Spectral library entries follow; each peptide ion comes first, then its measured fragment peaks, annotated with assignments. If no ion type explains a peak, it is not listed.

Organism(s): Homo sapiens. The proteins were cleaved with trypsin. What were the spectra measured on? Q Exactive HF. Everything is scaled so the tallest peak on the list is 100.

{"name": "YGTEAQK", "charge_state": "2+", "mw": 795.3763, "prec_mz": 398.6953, "peaks": [[102.056,2.15,"immonium E"],[129.102,20.73,"y1-18"],[130.087,6.89,"y1-17"],[136.076,100.00,"immonium Y"],[147.113,10.66,"y1"],[159.077,2.11,"int. GT"],[193.098,4.66,"a2"],[200.103,4.12,"int. AQ"],[221.093,6.10,"b2"],[257.161,2.10,"y2-18"],[258.146,5.70,"y2-17"],[275.172,4.93,"y2"],[308.160,3.49,"y6-18^2"],[346.210,9.89,"y3"],[359.156,4.89,"int. GTEA"],[475.250,2.37,"y4"],[576.302,8.75,"y5"],[615.312,8.58,"y6-18"],[633.321,26.15,"y6"]]}
Posterior probability: 0.99

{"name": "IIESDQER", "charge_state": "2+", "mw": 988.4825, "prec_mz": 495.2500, "peaks": [[102.055,6.32,"immonium E"],[158.093,3.62,"y1-17"],[175.119,7.85,"y1"],[199.181,100.00,"a2"],[227.175,27.91,"b2"],[634.281,58.84,"y5"],[745.315,28.88,"y6-18"],[763.324,95.80,"y6"],[876.408,24.49,"y7"]]}
Posterior probability: 0.95

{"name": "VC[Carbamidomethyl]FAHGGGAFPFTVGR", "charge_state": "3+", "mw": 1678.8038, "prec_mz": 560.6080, "peaks": [[110.072,26.19,"immonium H"],[120.081,100.00,"immonium F"],[175.118,19.62,"y1"],[217.134,25.05,"int. FP-28"],[245.128,7.62,"int. FP"],[260.106,7.08,"b2"],[329.688,7.65,"y6-18^2"],[331.206,7.25,"y3"],[338.693,40.77,"y6^2"],[346.178,6.32,"int. PFT"],[432.254,46.28,"y4"],[579.326,59.63,"y5"],[676.377,93.17,"y6"],[786.340,7.29,"b8"],[829.375,13.88,"a9"],[857.370,45.58,"b9"],[1004.454,9.29,"b10"],[1065.544,11.43,"y11"]]}
Posterior probability: 0.99

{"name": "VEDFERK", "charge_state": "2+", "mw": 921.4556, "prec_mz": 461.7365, "peaks": [[102.056,11.69,"immonium E"],[120.081,9.60,"immonium F"],[129.103,29.71,"y1-18"],[130.087,7.93,"y1-17"],[147.113,10.52,"y1"],[201.124,82.37,"a2"],[229.118,27.44,"b2"],[303.214,17.05,"y2"],[403.194,26.76,"y6-18^2"],[432.256,12.56,"y3"],[579.324,47.58,"y4"],[694.352,100.00,"y5"],[805.384,13.90,"y6-18"],[823.393,63.77,"y6"]]}
Posterior probability: 0.99

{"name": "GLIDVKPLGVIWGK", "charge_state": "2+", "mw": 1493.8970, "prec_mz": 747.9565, "peaks": [[129.102,100.00,"y1-18"],[130.086,10.21,"y1-17"],[143.118,48.56,"a2"],[147.113,30.00,"y1"],[159.092,39.09,"immonium W"],[171.113,35.45,"b2"],[204.134,55.32,"y2"],[228.171,7.43,"int. VK"],[229.119,21.89,"int. ID"],[284.197,7.51,"b3"],[339.241,10.62,"int. KPL"],[367.234,29.08,"int. PLGV"],[390.213,69.04,"y3"],[399.224,43.97,"b4"],[470.298,11.43,"a5"],[480.316,21.53,"int. PLGVI"],[498.291,10.86,"b5"],[503.290,31.52,"y4"],[662.908,7.54,"y12^2"],[666.395,18.27,"b13-17^2"],[869.528,90.58,"y8"],[992.612,9.64,"b10"],[997.627,36.28,"y9"],[1096.677,8.76,"y10"],[1105.680,8.67,"b11"],[1211.703,17.36,"y11"]]}
Posterior probability: 0.99